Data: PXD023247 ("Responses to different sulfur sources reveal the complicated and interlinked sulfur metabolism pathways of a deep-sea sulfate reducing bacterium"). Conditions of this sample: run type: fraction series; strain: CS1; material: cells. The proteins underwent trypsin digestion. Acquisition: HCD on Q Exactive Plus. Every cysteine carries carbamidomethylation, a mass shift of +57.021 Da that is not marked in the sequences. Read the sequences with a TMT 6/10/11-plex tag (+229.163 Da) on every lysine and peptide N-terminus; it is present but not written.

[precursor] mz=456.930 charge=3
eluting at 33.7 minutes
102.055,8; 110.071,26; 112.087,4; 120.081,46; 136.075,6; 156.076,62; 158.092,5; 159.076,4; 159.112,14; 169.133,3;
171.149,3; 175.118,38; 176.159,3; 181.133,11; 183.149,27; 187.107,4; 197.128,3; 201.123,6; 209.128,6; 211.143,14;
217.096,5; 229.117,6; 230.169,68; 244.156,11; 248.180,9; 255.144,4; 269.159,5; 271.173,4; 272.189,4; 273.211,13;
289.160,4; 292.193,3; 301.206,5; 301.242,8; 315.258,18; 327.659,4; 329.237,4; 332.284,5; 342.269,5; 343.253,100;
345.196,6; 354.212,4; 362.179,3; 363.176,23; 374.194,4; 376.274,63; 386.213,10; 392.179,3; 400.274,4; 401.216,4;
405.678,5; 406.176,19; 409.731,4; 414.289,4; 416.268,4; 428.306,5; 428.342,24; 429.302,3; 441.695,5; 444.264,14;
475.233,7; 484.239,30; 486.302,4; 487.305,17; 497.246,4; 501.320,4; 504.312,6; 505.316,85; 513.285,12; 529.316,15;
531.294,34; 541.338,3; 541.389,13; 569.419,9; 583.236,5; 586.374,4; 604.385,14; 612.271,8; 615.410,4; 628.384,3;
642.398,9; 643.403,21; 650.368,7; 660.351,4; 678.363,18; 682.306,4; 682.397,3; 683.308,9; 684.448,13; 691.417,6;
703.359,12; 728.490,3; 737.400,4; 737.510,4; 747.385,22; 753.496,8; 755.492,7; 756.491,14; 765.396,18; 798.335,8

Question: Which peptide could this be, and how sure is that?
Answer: DVSFSVEK, probability 0.99

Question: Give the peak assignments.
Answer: 102.055 [Imm-E], 120.081 [Imm-F], 230.169 [tag ion], 244.156 [y2-H2O 2+], 345.196 [b1], 376.274 [y1], 416.268 [a2], 444.264 [b2], 487.305 [y2-H2O], 505.316 [y2], 513.285 [b3-H2O], 531.294 [b3], 586.374 [y3-H2O], 604.385 [y3], 650.368 [a4], 660.351 [b4-H2O], 678.363 [b4], 691.417 [y4], 737.400 [a5], 747.385 [b5-H2O], 765.396 [b5]

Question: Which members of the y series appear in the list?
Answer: y1, y2, y3 and y4.

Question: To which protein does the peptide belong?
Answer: Cell division ATP-binding protein FtsE (DQK91_04035, A0A6P1ZNH4), residues 29 to 36.

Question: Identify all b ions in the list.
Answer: b1, b2, b3, b4 and b5.

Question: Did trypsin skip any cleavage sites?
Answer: Missed sites: 0.